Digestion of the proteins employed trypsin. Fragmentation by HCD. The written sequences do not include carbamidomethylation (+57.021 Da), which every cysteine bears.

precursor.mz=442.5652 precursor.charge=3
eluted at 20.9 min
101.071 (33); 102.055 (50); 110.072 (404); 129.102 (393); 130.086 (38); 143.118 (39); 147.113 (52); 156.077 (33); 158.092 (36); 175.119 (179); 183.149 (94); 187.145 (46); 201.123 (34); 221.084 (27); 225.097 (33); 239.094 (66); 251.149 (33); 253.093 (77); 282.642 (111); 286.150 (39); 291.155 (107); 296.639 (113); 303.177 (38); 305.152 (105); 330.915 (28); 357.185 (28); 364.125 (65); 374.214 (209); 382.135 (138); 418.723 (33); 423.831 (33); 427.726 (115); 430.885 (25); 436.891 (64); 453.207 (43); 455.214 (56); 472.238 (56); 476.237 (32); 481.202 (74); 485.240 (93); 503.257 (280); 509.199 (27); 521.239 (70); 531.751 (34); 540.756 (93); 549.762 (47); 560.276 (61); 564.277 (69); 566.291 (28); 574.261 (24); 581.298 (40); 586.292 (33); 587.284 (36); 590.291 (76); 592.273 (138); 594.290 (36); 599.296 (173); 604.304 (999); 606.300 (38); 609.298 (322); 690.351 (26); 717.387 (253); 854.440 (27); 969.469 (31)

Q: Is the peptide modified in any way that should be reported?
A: Yes, specifically deamidation on N4.

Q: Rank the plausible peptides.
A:
#1 KVEN(deam)HITEAQR (99%)

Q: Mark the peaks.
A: 604.304 y5; 110.072 imm(H); 609.298 b5; 503.257 y4; 717.387 y6; 374.214 y3; 175.119 y1; 599.296 y10²⁺; 382.135 internal EN(deam)H; 592.273 b5-NH3; 427.726 y7²⁺; 296.639 b5-NH3²⁺; 305.152 b5²⁺; 540.756 y9-H2O²⁺; 485.240 y8²⁺; 253.093 internal N(deam)H; 590.291 y10-H2O²⁺; 481.202 internal VEN(deam)H; 364.125 internal EN(deam)H-H2O; 436.891 precursor-NH3³⁺; 455.214 b4-NH3; 472.238 b4; 102.055 imm(E); 549.762 y9²⁺; 286.150 y2-NH3; 303.177 y2; 158.092 y1-NH3; 251.149 internal HI; 225.097 internal N(deam)H-CO; 101.071 imm(Q); 418.723 y7-H2O²⁺; 586.292 y5-H2O; 476.237 y8-H2O²⁺; 969.469 y8; 357.185 y3-NH3; 854.440 y7

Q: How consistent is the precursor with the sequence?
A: Taking 442.5651 as the calculated m/z, the error equals +0.2 ppm.

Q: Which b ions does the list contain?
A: b4 and b5.